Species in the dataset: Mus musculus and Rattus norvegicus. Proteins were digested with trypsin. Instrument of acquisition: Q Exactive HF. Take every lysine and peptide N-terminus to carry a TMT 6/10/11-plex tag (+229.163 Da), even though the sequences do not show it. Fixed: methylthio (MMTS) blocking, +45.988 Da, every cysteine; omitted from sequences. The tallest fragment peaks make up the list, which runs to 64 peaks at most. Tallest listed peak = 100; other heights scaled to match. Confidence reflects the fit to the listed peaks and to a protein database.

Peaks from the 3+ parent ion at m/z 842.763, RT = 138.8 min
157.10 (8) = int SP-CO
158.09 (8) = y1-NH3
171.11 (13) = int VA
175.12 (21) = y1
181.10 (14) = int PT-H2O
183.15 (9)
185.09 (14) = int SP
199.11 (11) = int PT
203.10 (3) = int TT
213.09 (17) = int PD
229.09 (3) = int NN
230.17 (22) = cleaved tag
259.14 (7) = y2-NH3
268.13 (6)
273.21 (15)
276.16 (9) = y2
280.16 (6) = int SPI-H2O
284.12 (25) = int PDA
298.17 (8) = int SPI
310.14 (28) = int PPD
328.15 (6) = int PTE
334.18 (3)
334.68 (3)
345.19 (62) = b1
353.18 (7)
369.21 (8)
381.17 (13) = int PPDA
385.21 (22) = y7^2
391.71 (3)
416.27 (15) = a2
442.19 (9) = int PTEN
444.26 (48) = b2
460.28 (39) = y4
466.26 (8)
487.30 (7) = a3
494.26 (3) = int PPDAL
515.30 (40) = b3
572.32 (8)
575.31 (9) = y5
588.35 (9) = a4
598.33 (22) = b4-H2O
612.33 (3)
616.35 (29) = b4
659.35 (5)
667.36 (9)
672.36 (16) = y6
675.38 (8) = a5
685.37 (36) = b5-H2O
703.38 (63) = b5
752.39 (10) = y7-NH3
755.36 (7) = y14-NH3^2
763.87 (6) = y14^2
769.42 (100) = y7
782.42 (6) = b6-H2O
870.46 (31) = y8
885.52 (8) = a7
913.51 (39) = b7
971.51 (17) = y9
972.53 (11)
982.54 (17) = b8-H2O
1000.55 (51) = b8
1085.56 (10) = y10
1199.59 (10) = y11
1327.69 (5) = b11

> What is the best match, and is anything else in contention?
DVATSPISPTENNTTPPDALTR - near certain

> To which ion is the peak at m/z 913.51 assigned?
Peak at m/z 913.51, assigned b7: the first 7 residues (DVATSPI), charge 1+.

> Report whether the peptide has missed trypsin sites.
There are none.